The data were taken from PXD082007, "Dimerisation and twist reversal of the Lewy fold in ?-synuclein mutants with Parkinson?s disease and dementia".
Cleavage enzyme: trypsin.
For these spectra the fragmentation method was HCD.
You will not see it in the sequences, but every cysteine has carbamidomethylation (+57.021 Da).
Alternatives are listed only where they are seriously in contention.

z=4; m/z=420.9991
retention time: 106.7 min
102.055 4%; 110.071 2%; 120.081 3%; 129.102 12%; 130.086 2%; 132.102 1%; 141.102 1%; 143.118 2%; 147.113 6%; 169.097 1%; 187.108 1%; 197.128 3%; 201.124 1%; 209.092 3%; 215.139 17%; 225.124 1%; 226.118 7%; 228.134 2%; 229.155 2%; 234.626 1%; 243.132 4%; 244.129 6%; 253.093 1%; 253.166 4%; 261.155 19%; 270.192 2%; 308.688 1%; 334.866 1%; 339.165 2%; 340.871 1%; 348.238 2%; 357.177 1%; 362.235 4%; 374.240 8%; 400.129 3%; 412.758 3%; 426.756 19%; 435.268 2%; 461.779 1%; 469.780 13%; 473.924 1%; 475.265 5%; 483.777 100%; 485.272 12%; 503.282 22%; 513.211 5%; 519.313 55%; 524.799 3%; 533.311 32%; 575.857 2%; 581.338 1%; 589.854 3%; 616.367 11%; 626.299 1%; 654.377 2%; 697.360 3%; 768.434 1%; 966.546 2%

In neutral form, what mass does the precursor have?
With 1.00728 as the proton mass, (m/z − 1.00728) × 4 = 1679.967 Da.

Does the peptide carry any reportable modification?
No.

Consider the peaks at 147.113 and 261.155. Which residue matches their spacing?
A gap of 114.042 fits asparagine (N), residue mass 114.043.

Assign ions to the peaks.
147.11 is y1 +K | 261.16 is y2 +N | 374.24 is y3 +I | 503.28 is y4 +E | 616.37 is y5 +L | 308.69 is y5^2 | 270.19 is b2 +IR | 362.24 is b6^2 | 426.76 is b7^2 +E | 966.55 is b8 +N | 483.78 is b8^2 | 533.31 is b9^2 +V | 589.85 is b10^2 +L | 654.38 is b11^2 +E | 129.10 is y1-18 | 130.09 is y1-17 | 244.13 is y2-17 | 485.27 is y4-18 | 253.17 is b2-17 | 475.27 is b8-17^2 | 524.80 is b9-17^2 | 581.34 is b10-17^2 | 201.12 is internal-SL | 215.14 is internal-LE-28 | 225.12 is internal-LE-18 | 228.13 is internal-IN | 243.13 is internal-LE | 339.17 is internal-LEN-18 | 357.18 is internal-LEN | 697.36 is internal-PRSLEN | 102.06 is imm. E

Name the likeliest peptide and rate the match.
#1 IRPRSLENVLEINK (confidence 0.99)